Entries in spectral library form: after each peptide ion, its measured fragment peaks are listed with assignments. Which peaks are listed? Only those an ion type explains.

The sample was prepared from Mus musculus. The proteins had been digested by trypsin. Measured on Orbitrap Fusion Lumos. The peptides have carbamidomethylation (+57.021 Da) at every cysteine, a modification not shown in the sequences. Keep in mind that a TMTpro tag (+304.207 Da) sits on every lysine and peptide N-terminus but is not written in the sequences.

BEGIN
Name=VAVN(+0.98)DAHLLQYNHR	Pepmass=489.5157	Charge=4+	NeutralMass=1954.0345
mz INTENSITY annotation
110.071 35.42 imm(H)
136.075 9.48 imm(Y)
158.092 3.80 y1-NH3
175.119 24.33 y1
181.108 3.89 internal AH-CO
209.103 11.38 internal AH
223.155 6.87 internal HL-CO
231.061 4.83 internal N(+0.98)D
251.148 10.17 internal HL
305.214 26.66 tag ion
312.177 10.85 y2
322.187 7.23 internal AHL
324.130 8.95 internal DAH
376.287 25.59 a1
404.282 94.19 b1
409.193 5.79 y3-NH3
426.220 13.50 y3
439.156 21.69 internal N(+0.98)DAH
447.324 6.40 a2
475.319 100.00 b2
572.256 4.48 y4-NH3
574.387 5.58 b3
589.283 22.16 y4
700.315 10.81 y5-NH3
717.341 30.10 y5
804.440 6.58 b5
813.397 11.65 y6-NH3
830.424 66.02 y6
875.477 10.93 b6
926.482 10.91 y7-NH3
943.508 56.49 y7
1012.536 11.74 b7
1063.541 4.91 y8-NH3
1080.567 18.86 y8
1151.605 8.23 y9
1266.631 6.47 y10
1364.634 4.90 y11-NH3
1381.658 13.39 y11
END
ID confidence: 98%